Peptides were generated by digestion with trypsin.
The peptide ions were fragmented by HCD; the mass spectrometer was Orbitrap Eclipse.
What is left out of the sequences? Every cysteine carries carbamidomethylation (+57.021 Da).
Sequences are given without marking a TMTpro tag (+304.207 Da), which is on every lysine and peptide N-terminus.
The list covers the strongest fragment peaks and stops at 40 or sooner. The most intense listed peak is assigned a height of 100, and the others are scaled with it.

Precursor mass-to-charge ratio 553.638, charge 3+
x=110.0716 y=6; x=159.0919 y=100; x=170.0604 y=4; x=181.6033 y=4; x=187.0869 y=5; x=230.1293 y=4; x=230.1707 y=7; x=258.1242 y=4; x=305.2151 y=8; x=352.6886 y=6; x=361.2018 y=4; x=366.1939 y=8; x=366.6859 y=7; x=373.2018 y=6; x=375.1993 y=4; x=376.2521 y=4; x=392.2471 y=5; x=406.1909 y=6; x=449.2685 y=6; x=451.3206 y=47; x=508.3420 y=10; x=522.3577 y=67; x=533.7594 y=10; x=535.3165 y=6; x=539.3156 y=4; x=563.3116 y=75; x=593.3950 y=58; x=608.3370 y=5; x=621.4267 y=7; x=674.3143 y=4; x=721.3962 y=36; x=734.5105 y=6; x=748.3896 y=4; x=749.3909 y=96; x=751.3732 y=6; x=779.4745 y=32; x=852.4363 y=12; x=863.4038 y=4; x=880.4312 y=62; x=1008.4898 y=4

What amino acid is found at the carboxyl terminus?
K = lysine.

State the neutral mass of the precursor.
Neutral mass = 3 × (m/z − 1.00728) = 1657.892 Da.

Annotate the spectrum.
451.32 y1 +K; 522.36 y2 +A; 593.40 y3 +A; 779.47 y4 +W; 392.25 b1 +S; 449.27 b2 +G; 563.31 b3 +N; 749.39 b4 +W; 880.43 b5 +M; 863.40 b5-NH3; 535.32 a3; 721.40 a4; 852.44 a5; 230.13 internal-WA-CO; 258.12 internal-WA; 159.09 W immonium; 305.22 whole tag

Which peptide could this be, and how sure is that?
SGNWMWAAK, secure, 99%

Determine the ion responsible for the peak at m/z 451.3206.
The m/z 451.3206 peak is y1, meaning the last residue (K), charge 1+.